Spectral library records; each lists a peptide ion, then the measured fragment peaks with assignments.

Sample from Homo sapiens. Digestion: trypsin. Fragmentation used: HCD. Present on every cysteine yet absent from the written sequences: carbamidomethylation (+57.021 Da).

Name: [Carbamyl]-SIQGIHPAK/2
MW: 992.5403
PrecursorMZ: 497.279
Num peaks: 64
70.066 10 imm. P
72.082 5
74.061 8
84.045 6 imm. Q-NH3
84.081 5 imm. K-NH3
86.097 100 imm. L/I
101.071 22 imm. Q
104.053 16
110.072 13 imm. H
129.102 7 y1-H2O
130.086 6 y1-NH3
131.045 9 b1
145.097 5
147.113 14 y1
155.082 4
173.128 44
175.119 9
187.144 45
201.123 19 y2-NH3
215.139 12
218.150 4 y2
221.128 8
226.118 25 b2-H2O
235.119 9 internal-HP
239.630 8
242.150 10 internal-IQ
244.128 9 b2
253.628 8
261.157 6
272.135 15
308.170 10 internal-GIH
310.167 5
315.202 47 y3
329.182 4
366.711 9
367.204 20 y7-NH3++
375.717 10 y7++
376.208 4
403.205 11
414.741 5
429.209 13 b4
432.259 10 y8++
434.250 7 y4-H2O
452.263 12 y4
475.776 16
488.762 6 precursor-NH3++
503.282 6
506.248 11
538.263 5
573.311 19
587.304 6
600.277 6
622.367 47 y6
636.344 4
676.313 5
679.352 6 b6
732.413 8
733.401 28 y7-NH3
750.426 36 y7
776.353 9
777.359 33
787.320 5
797.362 7
868.394 6
Est. probability: 99%